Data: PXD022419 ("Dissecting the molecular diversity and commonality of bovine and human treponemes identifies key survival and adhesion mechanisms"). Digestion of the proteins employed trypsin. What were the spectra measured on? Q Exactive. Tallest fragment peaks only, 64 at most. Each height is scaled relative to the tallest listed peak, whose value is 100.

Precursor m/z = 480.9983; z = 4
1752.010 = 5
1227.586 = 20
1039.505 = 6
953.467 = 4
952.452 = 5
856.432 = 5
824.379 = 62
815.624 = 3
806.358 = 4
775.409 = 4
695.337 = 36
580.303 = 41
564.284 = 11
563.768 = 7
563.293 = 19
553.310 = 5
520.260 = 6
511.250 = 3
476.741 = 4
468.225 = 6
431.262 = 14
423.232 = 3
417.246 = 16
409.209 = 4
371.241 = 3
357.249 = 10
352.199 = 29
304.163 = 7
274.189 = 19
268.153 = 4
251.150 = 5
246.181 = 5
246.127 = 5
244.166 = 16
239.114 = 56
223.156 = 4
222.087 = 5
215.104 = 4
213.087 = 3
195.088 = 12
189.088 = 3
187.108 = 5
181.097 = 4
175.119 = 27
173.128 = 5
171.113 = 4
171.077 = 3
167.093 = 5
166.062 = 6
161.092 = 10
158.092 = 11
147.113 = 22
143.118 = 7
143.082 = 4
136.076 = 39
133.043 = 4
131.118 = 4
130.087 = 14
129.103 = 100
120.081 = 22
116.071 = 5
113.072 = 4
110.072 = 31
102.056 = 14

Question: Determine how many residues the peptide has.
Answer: Peptide length = 17 residues.

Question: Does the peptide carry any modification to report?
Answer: No, none.

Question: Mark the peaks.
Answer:
175.119	y1 +R
304.163	y2 +E
417.246	y3 +L
695.337	y5 +DY
824.379	y6 +E
476.741	y7++ +K
1039.505	y8 +S
520.260	y8++
563.768	y9++ +S
1227.586	y10 +T
239.114	b2 +TH
352.199	b3 +I
423.232	b4 +A
158.092	y1-NH3
468.225	y7-NH3++
511.250	y8-H2O++
563.293	b6-H2O
161.092	int TS-CO
171.077	int TS-H2O
189.088	int TS
223.156	int HI-CO
251.150	int HI
102.056	E immonium
110.072	H immonium
136.076	Y immonium

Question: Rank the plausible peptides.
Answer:
* THIAGTITSSKEDYLER (very high, 99%)

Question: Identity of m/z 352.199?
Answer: Peak m/z 352.199 -> b3: the first 3 residues (THI), charge 1+.

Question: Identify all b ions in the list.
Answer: b2, b3 and b4.

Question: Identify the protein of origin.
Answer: Transcriptional regulator MntR (TPE_0797, S5ZYU5, Treponema pedis), residues 5 to 21.

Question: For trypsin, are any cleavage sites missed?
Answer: The number of missed sites is 1: after K11.